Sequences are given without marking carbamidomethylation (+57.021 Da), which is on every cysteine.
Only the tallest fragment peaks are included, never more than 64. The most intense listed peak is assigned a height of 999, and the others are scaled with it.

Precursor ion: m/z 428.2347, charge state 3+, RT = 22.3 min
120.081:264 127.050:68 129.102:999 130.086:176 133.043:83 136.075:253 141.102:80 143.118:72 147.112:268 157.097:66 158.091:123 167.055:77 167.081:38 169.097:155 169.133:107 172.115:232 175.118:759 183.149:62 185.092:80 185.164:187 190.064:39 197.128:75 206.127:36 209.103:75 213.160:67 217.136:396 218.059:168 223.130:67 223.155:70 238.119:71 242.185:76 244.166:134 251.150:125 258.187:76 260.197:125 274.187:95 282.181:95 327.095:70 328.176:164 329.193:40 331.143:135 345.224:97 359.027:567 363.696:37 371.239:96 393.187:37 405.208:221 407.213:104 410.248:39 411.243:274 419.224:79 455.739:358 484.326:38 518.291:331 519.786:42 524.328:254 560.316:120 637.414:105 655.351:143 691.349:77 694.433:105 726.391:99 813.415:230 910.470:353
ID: MLKPSAHLTER
Estimated confidence: 0.99
Modified residues: none; Formula: C55H95N17O16S; Calculated mass: 1281.6863 Da; Mass error: -3.2 ppm; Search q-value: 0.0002; From protein: Mast/stem cell growth factor receptor Kit (Kit, P05532); Species: Mus musculus; Stretches of unproven order: M1-L2, T9-E10
Labelled peaks: y1-NH3 at 158.091; y1 at 175.118; a2 at 217.136; y5 2+ at 328.176; y6 2+ at 363.696; int(PSAH) at 393.187; y3 at 405.208; y7 2+ at 407.213; y8 2+ at 455.739; y4 at 518.291; y9 2+ at 519.786; y5 at 655.351; y6 at 726.391; y7 at 813.415; y8 at 910.470
Likely also present: CGIIHVR [z=2] - b2 at 218.059; y2 at 274.187; b3 at 331.143; y3 at 411.243; y4 at 524.328; y5 at 637.414; y6 at 694.433

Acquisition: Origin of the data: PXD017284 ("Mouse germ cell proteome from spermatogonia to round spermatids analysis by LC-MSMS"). The specimen is from Mus musculus. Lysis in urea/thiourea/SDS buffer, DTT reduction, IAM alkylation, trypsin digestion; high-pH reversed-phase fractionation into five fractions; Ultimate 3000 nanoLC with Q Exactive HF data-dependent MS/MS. Sample conditions: material: male germ cells; fraction: fraction 4. Enzyme used for proteolysis: trypsin. Instrument: Q Exactive HF, HCD.